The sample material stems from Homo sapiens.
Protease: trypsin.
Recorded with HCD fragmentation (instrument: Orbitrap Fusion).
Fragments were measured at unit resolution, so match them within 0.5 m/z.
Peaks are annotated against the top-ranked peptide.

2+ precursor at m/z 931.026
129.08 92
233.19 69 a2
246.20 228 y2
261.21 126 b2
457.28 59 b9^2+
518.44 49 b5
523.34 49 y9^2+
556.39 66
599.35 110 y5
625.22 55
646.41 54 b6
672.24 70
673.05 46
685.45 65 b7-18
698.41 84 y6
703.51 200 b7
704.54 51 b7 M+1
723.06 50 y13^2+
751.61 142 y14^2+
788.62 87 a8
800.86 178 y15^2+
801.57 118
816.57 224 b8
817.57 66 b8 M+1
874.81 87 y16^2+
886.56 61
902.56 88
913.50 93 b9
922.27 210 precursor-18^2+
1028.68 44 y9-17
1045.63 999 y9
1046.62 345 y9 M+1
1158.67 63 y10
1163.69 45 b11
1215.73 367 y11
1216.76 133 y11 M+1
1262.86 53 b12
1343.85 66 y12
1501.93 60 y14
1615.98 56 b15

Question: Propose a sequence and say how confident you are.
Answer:
#1 IFVGTKGIPHLVTHDAR [high]

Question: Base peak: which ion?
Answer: That's y9 at m/z 1045.63, in other words the last 9 residues (PHLVTHDAR), charge 1+.